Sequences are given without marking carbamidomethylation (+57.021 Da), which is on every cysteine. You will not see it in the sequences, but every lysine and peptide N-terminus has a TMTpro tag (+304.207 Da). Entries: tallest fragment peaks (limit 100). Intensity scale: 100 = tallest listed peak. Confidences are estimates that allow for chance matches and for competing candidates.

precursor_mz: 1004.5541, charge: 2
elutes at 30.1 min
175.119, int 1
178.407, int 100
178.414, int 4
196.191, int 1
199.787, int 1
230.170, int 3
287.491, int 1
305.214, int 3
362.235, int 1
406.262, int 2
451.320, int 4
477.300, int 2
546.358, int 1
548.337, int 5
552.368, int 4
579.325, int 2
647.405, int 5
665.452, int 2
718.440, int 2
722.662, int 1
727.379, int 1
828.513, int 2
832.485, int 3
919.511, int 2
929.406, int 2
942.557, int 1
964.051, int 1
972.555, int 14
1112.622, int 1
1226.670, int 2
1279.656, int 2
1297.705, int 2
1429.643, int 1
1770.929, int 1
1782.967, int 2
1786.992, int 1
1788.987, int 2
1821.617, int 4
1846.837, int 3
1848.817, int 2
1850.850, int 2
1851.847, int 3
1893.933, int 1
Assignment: TAAVANSM(ox)NYLTK, 99%
Elemental formula: C75[13C]14H148N18[15N]4O27S | Precursor mass error: -1.0 ppm | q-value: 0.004 | Protein match: UDP-glucose:glycoprotein glucosyltransferase 1 (UGGT1, Q9NYU2) | Location: 732-744
Peak assignments: 305.21 whole tag | 406.26 b1 | 451.32 y1 | 477.30 b2 | 548.34 b3 | 552.37 y2 | 647.41 b4 | 665.45 y3 | 718.44 b5 | 828.51 y4 | 832.49 b6 | 919.51 b7 | 942.56 y5 | 972.56 precursor-CH4SO++ | 1112.62 y7-CH4SO | 1226.67 y8-CH4SO | 1279.66 b10-CH4SO | 1297.71 y9-CH4SO

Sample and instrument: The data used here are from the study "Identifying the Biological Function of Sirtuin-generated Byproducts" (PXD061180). The sample derives from Homo sapiens. Experimental condition: strain: HCT116; material: cell lysate; extract: soluble fraction after 48-58 °C heat gradient; multiplexed treatments: water control, O-acetyl-ADP-ribose, ADP-ribose, nicotinamide, NAD, AMP (1 mM each). Digest: trypsin. Data were collected with HCD fragmentation on Orbitrap Fusion Lumos.